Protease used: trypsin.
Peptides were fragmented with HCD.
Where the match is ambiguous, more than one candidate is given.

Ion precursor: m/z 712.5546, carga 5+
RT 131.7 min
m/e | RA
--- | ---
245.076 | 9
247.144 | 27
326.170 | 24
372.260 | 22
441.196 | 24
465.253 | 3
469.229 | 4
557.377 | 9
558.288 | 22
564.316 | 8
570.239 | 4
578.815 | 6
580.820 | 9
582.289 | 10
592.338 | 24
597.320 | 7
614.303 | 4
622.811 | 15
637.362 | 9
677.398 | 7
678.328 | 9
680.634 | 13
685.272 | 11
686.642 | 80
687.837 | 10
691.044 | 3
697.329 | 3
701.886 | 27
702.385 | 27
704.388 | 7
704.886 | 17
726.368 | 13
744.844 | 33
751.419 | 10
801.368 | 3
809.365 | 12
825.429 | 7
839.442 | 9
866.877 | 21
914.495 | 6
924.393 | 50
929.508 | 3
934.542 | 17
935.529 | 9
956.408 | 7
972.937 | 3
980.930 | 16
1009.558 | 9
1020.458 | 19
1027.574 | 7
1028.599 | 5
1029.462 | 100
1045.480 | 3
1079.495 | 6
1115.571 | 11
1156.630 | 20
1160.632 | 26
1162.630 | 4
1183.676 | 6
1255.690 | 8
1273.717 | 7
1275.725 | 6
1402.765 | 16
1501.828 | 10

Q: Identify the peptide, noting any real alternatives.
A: VFFGLLKEPEIEVPLDDEDEEGENEEGKPKK
ID confidence: secure, 99%

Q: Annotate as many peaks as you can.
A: 372.260 (y3), 557.377 (y5), 929.508 (y8), 465.253 (y8++), 1115.571 (y10), 558.288 (y10++), 622.811 (y11++), 744.844 (y13++), 809.365 (y14++), 866.877 (y15++), 924.393 (y16++), 980.930 (y17++), 1029.462 (y18++), 686.642 (y18+++), 247.144 (b2), 564.316 (b5), 677.398 (b6), 934.542 (b8), 1160.632 (b10), 580.820 (b10++), 1273.717 (b11), 637.362 (b11++), 1402.765 (b12), 701.886 (b12++), 1501.828 (b13), 751.419 (b13++), 614.303 (y11-NH3++), 678.328 (y12-H2O++), 1020.458 (y18-H2O++), 245.076 (internal DE), 326.170 (internal EVP), 441.196 (internal PLDD), 469.229 (internal EPEI), 570.239 (internal PLDDE), 685.272 (internal PLDDED), 702.385 (b12++ 13C)

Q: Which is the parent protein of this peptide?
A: Transcription initiation factor TFIID subunit 5 (TAF5, Q15542), residues 372 to 402.